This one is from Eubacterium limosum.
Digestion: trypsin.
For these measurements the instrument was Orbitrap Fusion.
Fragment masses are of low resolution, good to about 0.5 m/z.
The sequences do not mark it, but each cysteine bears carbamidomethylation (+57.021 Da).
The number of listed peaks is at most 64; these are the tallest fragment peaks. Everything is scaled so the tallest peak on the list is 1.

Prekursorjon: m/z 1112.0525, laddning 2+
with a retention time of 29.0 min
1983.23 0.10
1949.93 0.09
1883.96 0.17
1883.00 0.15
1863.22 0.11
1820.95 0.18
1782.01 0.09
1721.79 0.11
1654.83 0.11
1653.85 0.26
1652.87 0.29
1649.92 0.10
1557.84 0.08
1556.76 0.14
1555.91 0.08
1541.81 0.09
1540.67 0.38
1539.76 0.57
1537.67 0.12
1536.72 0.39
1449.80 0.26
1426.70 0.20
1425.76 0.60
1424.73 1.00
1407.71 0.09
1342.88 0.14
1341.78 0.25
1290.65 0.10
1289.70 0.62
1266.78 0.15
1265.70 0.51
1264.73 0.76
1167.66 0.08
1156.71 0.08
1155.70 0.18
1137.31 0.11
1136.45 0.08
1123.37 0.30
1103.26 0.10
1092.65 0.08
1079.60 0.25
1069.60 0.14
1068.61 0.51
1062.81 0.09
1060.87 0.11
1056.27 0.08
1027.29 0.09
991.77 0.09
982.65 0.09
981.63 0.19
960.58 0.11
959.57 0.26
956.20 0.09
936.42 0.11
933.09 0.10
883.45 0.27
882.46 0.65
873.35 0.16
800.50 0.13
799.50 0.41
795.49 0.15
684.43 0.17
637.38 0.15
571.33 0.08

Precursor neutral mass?
2222.090 Da, i.e. (m/z − 1.00728) × 2.

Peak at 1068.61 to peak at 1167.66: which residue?
The gap comes to 99.05. The residue that fits is valine (V), residue mass 99.07.

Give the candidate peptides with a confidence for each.
IKVTEIDCPVSVSSAFEGER, 0.99

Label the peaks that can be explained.
1424.73 is y13+, 1264.73 is y12+, 882.46 is y8+, 1425.76 is y13+ iso1, 1539.76 is y14+, 1265.70 is y12+ iso1, 1068.61 is y10+, 799.50 is b7+, 1540.67 is y14+ iso1, 1652.87 is y15+, 883.45 is y8+ iso1, 1653.85 is y15+ iso1, 959.57 is b8+, 1341.78 is b12+, 981.63 is y9+, 1155.70 is b10+, 1883.96 is y17+ iso1, 684.43 is b6+, 1883.00 is y17+, 795.49 is y7+, 637.38 is y5+, 1069.60 is y10+ iso1, 1342.88 is b12+ iso1, 800.50 is b7+ iso1, 960.58 is b8+ iso1, 1103.26 is precursor-H2O++, 1782.01 is y16+, 1407.71 is y13-NH3+, 991.77 is y18++, 982.65 is y9+ iso1, 571.33 is b5+, 1156.71 is b10+ iso1, 1167.66 is y11+